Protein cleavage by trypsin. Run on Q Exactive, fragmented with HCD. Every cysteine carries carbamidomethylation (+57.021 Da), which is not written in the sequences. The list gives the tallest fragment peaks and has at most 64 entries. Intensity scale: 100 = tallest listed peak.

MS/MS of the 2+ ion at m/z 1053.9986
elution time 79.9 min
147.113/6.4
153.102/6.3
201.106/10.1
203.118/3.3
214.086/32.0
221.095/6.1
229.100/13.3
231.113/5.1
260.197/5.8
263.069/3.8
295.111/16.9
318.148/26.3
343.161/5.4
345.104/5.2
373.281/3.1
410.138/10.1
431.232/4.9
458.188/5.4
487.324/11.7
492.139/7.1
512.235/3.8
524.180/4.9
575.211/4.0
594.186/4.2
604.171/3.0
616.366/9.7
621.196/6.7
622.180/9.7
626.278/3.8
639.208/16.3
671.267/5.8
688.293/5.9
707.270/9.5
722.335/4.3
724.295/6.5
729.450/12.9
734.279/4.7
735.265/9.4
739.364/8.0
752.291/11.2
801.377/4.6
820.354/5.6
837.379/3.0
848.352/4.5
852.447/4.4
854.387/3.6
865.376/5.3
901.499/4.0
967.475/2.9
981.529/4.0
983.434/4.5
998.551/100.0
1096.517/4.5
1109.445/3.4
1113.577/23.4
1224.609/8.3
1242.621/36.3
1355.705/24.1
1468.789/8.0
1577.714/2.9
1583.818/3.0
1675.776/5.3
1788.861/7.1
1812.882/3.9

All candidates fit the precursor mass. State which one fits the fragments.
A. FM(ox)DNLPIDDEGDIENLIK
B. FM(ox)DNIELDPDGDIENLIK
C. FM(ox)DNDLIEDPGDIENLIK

It's C: FM(ox)DNDLIEDPGDIENLIK. Count of matched b and y ions: 12 for A, 13 for B and 21 for C.

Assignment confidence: secure, 99%
Ion assignments:
mz,ion
147.113,y1+
231.113,b2-CH4SO+
260.197,y2+
263.069,internal-M(ox)D
295.111,b2+
343.161,internal-NDL
345.104,internal-DND
373.281,y3+
410.138,b3+
458.188,internal-DNDL
487.324,y4+
492.139,internal-M(ox)DND
512.235,internal-PGDIE
524.180,b4+
575.211,b5-CH4SO+
616.366,y5+
621.196,b5-H2O+
622.180,b5-NH3+
626.278,internal-PGDIEN
639.208,b5+
688.293,b6-CH4SO+
724.295,a6+
729.450,y6+
734.279,b6-H2O+
735.265,b6-NH3+
752.291,b6+
801.377,b7-CH4SO+
837.379,a7+
848.352,b7-NH3+
865.376,b7+
901.499,y8+
981.529,y9-NH3+
998.551,y9+
1109.445,b9+
1113.577,y10+
1224.609,y11-H2O+
1242.621,y11+
1355.705,y12+
1468.789,y13+
1583.818,y14+
1812.882,y16+